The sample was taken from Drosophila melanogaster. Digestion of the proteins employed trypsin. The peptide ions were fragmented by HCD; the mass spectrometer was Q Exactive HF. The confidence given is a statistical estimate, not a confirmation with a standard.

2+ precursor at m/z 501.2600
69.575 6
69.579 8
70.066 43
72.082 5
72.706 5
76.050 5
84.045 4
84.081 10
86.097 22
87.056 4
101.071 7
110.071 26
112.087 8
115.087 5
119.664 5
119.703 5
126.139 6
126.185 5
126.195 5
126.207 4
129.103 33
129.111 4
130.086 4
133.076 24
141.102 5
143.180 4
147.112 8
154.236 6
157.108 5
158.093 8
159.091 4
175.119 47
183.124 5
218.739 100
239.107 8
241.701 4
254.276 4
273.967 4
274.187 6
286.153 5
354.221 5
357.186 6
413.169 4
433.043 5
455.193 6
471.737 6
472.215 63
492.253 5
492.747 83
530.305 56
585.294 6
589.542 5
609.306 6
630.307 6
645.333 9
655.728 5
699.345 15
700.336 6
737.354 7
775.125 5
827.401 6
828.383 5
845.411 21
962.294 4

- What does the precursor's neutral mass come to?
  Taking the proton mass 1.00728 off the m/z and then multiplying by 2 gives 1000.505 Da.

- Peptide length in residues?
  It contains 8 residues.

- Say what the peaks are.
  - y1, 175.119
- y4, 530.305
- y5, 645.333
- y7, 845.411
- b3, 357.186
- b4, 472.215
- b5, 585.294
- b6, 699.345
- b7, 827.401
- y1-H2O, 157.108
- y1-NH3, 158.093
- y2-NH3, 286.153
- y7-NH3, 828.383
- b4-NH3, 455.193
- a1, 129.111
- prec-H2O 2+, 492.253
- prec-NH3 2+, 492.747
- imm(E-H2O), 84.045
- imm(L/I), 86.097
- imm(N), 87.056
- imm(Q), 101.071
- imm(R-NH3), 112.087

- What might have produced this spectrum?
  RAEDLNQR - 0.99

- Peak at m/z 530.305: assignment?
  m/z 530.305 is assigned as y4, that is, the last 4 residues (LNQR), charge 1+.